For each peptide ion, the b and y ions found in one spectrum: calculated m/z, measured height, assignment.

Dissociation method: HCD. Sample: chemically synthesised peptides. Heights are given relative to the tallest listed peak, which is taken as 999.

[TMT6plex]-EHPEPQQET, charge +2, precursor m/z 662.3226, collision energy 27
-----
* productMz=359.213, abundance=30, assignment=b1
* productMz=377.167, abundance=80, assignment=y3
* productMz=474.243, abundance=90, assignment=b6^2+
* productMz=483.220, abundance=110, assignment=y8^2+
* productMz=496.272, abundance=340, assignment=b2
* productMz=538.272, abundance=220, assignment=b7^2+
* productMz=602.278, abundance=569, assignment=y5
* productMz=602.793, abundance=569, assignment=b8^2+
* productMz=722.367, abundance=999, assignment=b4
* productMz=828.373, abundance=130, assignment=y7
* productMz=947.478, abundance=160, assignment=b6
* productMz=1075.537, abundance=60, assignment=b7
-----

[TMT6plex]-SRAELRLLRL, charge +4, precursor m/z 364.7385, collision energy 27
-----
* productMz=132.102, abundance=20, assignment=y1
* productMz=201.147, abundance=10, assignment=y3^2+
* productMz=237.155, abundance=160, assignment=b2^2+
* productMz=257.689, abundance=20, assignment=y4^2+
* productMz=272.674, abundance=40, assignment=b3^2+
* productMz=288.203, abundance=120, assignment=y2
* productMz=314.861, abundance=230, assignment=b6^3+
* productMz=317.202, abundance=110, assignment=b1
* productMz=335.740, abundance=519, assignment=y5^2+
* productMz=337.195, abundance=869, assignment=b4^2+
* productMz=352.556, abundance=40, assignment=b7^3+
* productMz=380.584, abundance=20, assignment=y9^3+
* productMz=390.250, abundance=80, assignment=b8^3+
* productMz=392.282, abundance=999, assignment=y6^2+
* productMz=393.737, abundance=140, assignment=b5^2+
* productMz=401.287, abundance=310, assignment=y3
* productMz=442.284, abundance=30, assignment=b9^3+
* productMz=456.803, abundance=180, assignment=y7^2+
* productMz=492.322, abundance=200, assignment=y8^2+
* productMz=514.371, abundance=170, assignment=y4
* productMz=584.872, abundance=10, assignment=b8^2+
-----

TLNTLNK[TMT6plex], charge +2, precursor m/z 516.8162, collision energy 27
-----
* productMz=215.139, abundance=250, assignment=b2
* productMz=329.182, abundance=230, assignment=b3
* productMz=376.276, abundance=280, assignment=y1
* productMz=409.750, abundance=180, assignment=y5^2+
* productMz=430.230, abundance=130, assignment=b4
* productMz=490.319, abundance=999, assignment=y2
* productMz=543.314, abundance=50, assignment=b5
* productMz=603.403, abundance=440, assignment=y3
* productMz=704.450, abundance=200, assignment=y4
* productMz=818.493, abundance=270, assignment=y5
-----

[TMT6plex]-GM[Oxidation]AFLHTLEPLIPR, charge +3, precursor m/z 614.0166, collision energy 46
-----
* productMz=175.119, abundance=351, assignment=y1
* productMz=272.172, abundance=538, assignment=y2
* productMz=287.192, abundance=121, assignment=b1
* productMz=298.200, abundance=22, assignment=y5^2+
* productMz=385.256, abundance=99, assignment=y3
* productMz=434.227, abundance=241, assignment=b2
* productMz=451.741, abundance=66, assignment=b6^2+
* productMz=498.340, abundance=77, assignment=y4
* productMz=502.265, abundance=22, assignment=b7^2+
* productMz=505.264, abundance=483, assignment=b3
* productMz=595.393, abundance=999, assignment=y5
* productMz=623.329, abundance=22, assignment=b9^2+
* productMz=652.333, abundance=494, assignment=b4
* productMz=724.435, abundance=132, assignment=y6
* productMz=765.417, abundance=274, assignment=b5
* productMz=837.519, abundance=209, assignment=y7
* productMz=938.567, abundance=241, assignment=y8
* productMz=1075.626, abundance=55, assignment=y9
-----

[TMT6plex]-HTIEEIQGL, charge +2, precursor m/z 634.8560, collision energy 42
-----
* productMz=132.102, abundance=250, assignment=y1
* productMz=189.123, abundance=150, assignment=y2
* productMz=317.182, abundance=20, assignment=y3
* productMz=355.705, abundance=450, assignment=b4^2+
* productMz=367.229, abundance=519, assignment=b1
* productMz=420.227, abundance=250, assignment=b5^2+
* productMz=468.277, abundance=769, assignment=b2
* productMz=581.361, abundance=370, assignment=b3
* productMz=710.403, abundance=739, assignment=b4
* productMz=839.446, abundance=999, assignment=b5
* productMz=952.530, abundance=60, assignment=b6
-----